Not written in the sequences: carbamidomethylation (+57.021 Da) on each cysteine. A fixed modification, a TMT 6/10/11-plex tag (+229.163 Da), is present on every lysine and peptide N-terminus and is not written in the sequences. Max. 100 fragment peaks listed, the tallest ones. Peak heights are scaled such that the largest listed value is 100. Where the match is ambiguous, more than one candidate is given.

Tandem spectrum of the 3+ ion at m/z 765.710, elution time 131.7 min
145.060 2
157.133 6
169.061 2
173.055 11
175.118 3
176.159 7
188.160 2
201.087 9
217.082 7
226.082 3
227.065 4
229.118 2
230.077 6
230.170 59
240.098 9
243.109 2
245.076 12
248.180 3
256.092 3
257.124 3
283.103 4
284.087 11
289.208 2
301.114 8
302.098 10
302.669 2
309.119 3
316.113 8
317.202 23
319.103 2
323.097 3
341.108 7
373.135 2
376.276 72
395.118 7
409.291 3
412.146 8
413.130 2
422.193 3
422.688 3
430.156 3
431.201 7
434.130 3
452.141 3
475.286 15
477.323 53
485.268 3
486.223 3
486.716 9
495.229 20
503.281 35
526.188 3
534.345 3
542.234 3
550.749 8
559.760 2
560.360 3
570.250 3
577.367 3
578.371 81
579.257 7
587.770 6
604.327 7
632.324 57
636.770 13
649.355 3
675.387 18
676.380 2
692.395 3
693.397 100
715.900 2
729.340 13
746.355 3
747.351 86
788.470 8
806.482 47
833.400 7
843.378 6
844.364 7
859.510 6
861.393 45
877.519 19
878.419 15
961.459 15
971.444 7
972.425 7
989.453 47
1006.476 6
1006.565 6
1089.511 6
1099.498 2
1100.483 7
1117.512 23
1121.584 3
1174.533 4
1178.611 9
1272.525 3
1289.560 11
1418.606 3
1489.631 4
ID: SWEDNQQGDEALDTTK
ID confidence: very strong, 99%
Mods: only the fixed ones; Molecular formula: C91[13C]8H153N23[15N]2O37; Theoretical neutral mass: 2294.1068 Da; Cleavages seen: 15 of 15; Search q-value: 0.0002; Protein's organism: Homo sapiens; Precursor neutral mass: 2294.108 Da
What each peak is:
376.276: y1+
477.323: y2+
578.371: y3+
693.397: y4+
806.482: y5+
877.519: y6+
1006.565: y7+
1121.584: y8+
1178.611: y9+
317.202: b1+
503.281: b2+
632.324: b3+
747.351: b4+
861.393: b5+
989.453: b6+
1117.512: b7+
1174.533: b8+
1289.560: b9+
1418.606: b10+
1489.631: b11+
560.360: y3-H2O+
675.387: y4-H2O+
788.470: y5-H2O+
859.510: y6-H2O+
485.268: b2-H2O+
729.340: b4-H2O+
843.378: b5-H2O+
844.364: b5-NH3+
971.444: b6-H2O+
972.425: b6-NH3+
1099.498: b7-H2O+
1100.483: b7-NH3+
1272.525: b9-NH3+
289.208: a1+
475.286: a2+
604.327: a3+
833.400: a5+
961.459: a6+
1089.511: a7+
145.060: internal-GD-CO
173.055: internal-GD
201.087: internal-EA
217.082: internal-DT
227.065: internal-ED-H2O
229.118: internal-LD
230.077: internal-DN
243.109: internal-NQ
245.076: internal-ED
257.124: internal-QQ
284.087: internal-GDE-H2O
301.114: internal-QGD
302.098: internal-GDE
316.113: internal-DEA
373.135: internal-GDEA
430.156: internal-QGDE
230.170: intact tag

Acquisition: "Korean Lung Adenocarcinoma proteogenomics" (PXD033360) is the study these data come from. organism=Homo sapiens. Protease: trypsin. Instrument: Q Exactive, HCD.